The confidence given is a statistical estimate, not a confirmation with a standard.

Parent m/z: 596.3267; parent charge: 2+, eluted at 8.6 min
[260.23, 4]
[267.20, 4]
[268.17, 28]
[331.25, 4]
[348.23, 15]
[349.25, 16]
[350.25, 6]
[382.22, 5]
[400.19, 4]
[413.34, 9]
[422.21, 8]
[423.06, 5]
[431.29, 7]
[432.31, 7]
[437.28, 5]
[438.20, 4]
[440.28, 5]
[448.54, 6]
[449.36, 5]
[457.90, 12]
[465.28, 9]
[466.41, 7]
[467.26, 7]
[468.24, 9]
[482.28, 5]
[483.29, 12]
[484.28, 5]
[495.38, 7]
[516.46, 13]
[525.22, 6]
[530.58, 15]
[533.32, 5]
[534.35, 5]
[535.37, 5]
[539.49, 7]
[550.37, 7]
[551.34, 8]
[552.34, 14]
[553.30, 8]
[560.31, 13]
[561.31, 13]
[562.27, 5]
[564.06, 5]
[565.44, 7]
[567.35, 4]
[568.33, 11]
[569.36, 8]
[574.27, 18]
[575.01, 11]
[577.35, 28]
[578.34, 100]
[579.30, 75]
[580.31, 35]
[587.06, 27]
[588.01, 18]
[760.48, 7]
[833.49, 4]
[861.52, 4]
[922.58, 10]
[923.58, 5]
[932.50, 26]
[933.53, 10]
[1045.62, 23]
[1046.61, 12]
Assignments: 932.50 b(9), 1045.62 b(10), 561.31 b(5), 560.31 y(5), 1046.61 b(10) M+1, 933.53 b(9) M+1, 413.34 b(4)-NH3, 432.31 y(4), 495.38 y(9)++, 760.48 b(7), 562.27 b(5) M+1, 533.32 a(5), 861.52 b(8), 260.23 y(2)
Candidate peptides:
1. TTRAMAQTAIK (very strong)
Modifications: none; Mass error: -4.4 ppm; Bond coverage: 7 of 10; Taxon: Homo sapiens; Peptide ends: one end was not made by the enzyme; Stretches of unproven order: R3-M5

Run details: The sample comes from Homo sapiens. GFP-trap immunoprecipitation of GFP-CELF1, SDS-PAGE gel excision (50-120 kDa), trypsin or chymotrypsin digestion; nano-LC C18 45 min gradient, Orbitrap Fusion Lumos DDA top 30, CID ion trap MS/MS; Mascot search with phospho and GlyGly modifications. Sample conditions: strain: MCF-10A; material: cells, GFP-CELF1 immunoprecipitate gel band; genotype: overexpression of GFP-tagged wild-type CELF1; extract: chymotrypsin digest. Proteolytic enzyme: chymotrypsin. Instrument: Orbitrap Fusion Lumos; fragmentation: CID. Fragment m/z values are accurate only to about 0.5.